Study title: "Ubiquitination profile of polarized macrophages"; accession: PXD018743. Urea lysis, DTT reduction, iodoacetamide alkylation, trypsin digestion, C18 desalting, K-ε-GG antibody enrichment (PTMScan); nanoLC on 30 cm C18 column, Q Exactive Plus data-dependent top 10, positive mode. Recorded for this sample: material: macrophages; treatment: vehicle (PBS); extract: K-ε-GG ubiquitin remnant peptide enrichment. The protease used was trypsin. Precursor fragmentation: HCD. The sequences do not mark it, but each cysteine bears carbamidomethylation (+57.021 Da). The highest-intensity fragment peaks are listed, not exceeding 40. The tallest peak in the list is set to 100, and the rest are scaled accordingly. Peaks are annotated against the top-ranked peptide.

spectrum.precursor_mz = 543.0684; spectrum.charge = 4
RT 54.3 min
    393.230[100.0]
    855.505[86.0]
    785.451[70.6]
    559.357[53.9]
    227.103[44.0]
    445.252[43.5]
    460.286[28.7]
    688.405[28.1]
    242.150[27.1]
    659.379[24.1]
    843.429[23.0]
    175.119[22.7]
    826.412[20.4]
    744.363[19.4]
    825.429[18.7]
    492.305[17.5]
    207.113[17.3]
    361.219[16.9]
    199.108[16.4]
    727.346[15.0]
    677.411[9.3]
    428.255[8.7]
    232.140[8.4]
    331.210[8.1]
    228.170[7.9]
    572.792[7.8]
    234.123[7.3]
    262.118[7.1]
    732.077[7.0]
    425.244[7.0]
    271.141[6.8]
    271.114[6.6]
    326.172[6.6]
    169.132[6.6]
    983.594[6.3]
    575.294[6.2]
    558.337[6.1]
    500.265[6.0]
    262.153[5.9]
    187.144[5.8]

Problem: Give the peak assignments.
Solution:
| m/z | ion |
|---|---|
| 175.119 | y1 |
| 232.140 | y2 |
| 331.210 | y3 |
| 445.252 | y4 |
| 558.337 | y5 |
| 659.379 | y6 |
| 855.505 | y8 |
| 428.255 | y8++ |
| 983.594 | y9 |
| 492.305 | y9++ |
| 677.411 | y13++ |
| 242.150 | b2 |
| 271.141 | internal NVG |
| 575.294 | internal NFAK[+114.0429] |

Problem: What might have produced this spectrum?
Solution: IQNFAK[+114.0429]SALVKPVTINVGR
Confidence in the match: secure, 99%

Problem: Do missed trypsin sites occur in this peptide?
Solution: No site was missed.

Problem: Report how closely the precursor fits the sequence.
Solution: Theoretical m/z 543.0680; mass error +0.7 ppm.